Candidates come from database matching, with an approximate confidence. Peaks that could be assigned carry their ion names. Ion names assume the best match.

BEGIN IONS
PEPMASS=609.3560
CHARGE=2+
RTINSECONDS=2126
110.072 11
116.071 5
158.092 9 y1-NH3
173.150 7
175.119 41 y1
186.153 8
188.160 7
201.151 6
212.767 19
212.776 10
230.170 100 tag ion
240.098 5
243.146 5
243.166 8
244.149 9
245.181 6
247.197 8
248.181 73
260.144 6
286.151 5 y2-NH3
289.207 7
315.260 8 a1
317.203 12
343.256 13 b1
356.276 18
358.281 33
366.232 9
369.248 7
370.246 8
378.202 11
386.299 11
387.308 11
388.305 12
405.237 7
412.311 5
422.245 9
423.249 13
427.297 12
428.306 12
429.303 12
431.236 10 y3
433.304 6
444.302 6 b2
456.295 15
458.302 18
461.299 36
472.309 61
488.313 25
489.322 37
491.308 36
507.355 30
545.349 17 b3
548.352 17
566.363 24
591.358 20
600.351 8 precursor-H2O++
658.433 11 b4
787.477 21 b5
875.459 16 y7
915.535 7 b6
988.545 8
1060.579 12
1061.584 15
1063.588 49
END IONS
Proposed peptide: [+229.1629]-LTTLEQQR (0.99)
Molecular formula: C49[13C]4H93N14[15N]O17
Mass error: -0.3 ppm
Matched intensity: 25%
Backbone bonds with an ion: 7 of 7
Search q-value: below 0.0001
Precursor neutral mass: 1216.697 Da
Stretches of unproven order: none

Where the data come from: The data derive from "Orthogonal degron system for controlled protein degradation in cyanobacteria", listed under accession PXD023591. The analysed material came from Synechococcus elongatus PCC 7942 = FACHB-805. The sample: strain: PCC 7942; method: TMT labelling, nanoLC-MS/MS Q Exactive HF-X, HCD DDA; mixed conditions: uninduced, 2 h induced, 4 h induced degron system (3 replicates each). The protease here was trypsin.